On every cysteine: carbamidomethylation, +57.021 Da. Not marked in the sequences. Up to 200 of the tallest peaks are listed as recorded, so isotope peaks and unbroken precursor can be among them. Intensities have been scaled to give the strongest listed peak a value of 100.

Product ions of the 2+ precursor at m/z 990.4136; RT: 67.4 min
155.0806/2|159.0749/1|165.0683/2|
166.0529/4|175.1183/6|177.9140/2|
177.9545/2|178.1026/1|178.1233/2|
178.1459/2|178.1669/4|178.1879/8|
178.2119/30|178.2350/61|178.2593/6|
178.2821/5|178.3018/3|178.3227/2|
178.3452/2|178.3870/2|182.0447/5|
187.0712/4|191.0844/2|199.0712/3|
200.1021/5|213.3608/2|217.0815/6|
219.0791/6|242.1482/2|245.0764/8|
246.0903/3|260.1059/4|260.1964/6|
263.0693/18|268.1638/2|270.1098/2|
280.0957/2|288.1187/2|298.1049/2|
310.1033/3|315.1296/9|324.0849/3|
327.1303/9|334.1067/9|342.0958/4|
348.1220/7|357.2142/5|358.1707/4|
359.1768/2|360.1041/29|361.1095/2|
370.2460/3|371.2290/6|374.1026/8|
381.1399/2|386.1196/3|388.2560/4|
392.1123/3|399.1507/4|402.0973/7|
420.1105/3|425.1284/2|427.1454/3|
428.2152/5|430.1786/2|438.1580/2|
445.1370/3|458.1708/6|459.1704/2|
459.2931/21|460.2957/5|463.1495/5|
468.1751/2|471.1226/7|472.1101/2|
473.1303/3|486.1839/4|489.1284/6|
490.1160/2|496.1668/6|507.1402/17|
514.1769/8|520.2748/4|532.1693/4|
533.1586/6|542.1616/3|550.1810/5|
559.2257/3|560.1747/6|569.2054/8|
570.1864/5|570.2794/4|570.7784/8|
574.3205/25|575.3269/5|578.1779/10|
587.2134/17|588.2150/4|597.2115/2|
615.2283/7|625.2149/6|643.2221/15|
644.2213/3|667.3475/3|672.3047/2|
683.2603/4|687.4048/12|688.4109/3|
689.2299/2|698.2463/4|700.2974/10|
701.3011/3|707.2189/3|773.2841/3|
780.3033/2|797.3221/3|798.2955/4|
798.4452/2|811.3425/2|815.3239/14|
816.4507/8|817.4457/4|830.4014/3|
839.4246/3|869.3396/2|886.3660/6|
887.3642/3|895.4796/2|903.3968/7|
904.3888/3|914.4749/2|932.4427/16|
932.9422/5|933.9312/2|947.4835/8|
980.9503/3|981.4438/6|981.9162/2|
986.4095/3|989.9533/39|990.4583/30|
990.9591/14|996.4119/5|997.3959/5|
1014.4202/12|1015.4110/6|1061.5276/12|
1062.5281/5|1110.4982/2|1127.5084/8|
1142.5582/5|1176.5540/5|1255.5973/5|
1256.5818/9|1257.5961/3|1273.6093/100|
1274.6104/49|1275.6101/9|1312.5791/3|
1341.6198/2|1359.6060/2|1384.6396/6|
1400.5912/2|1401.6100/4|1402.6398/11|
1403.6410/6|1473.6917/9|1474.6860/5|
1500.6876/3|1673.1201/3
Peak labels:
217.08 a2+
245.08 b2+
260.20 y2+
315.13 int(DAQ)
327.13 int(PDN)
334.11 int(DM(+15.99)A)
342.10 b3-H2O+
348.12 int(M(+15.99)AE)
360.10 b3+
361.11 b3+ 13C
370.25 y3-H2O+
371.23 y3-NH3+
374.10 int(EDM(+15.99)-H2O)
388.26 y3+
392.11 int(EDM(+15.99))
428.22 int(IDAQ)
458.17 int(PDNM)
459.17 int(PDNM) 13C
459.29 y4+
460.30 y4+ 13C
463.15 int(EDM(+15.99)A)
489.13 b4-H2O+
507.14 b4+
514.18 b5-CH4SO+
550.18 a5+
574.32 y5+
575.33 y5+ 13C
578.18 b5+
587.21 int(PDNME)
588.22 int(PDNME) 13C
643.22 b6-CH4SO+
644.22 b6-CH4SO+ 13C
687.40 y6+
688.41 y6+ 13C
700.30 int(PDNMEI)
701.30 int(PDNMEI) 13C
707.22 b6+
816.45 y7+
947.48 y8+
1061.53 y9+
1062.53 y9+ 13C
1176.55 y10+
1255.60 y11-H2O+
1256.58 y11-NH3+
1257.60 y11-NH3+ 13C
1273.61 y11+
1274.61 y11+ 13C
1275.61 y11+ 13C2
1384.64 y12-H2O+
1473.69 y13+
1474.69 y13+ 13C
First choice: DEDM(+15.99)AEPDNMEIDAQIK
Estimated probability: 99%
Could also be: n/a
Mods: oxidation on M4
Matched intensity: 46%
Bond coverage: 14 of 16
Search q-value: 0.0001
Neutral mass: 1978.813 Da
Order not fixed by the main ion series: D1-E2, I16-K17

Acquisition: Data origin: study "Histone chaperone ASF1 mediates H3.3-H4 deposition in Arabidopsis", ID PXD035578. The analysed material came from Arabidopsis thaliana. The enzyme used for digestion was trypsin. The spectra were recorded with HCD fragmentation.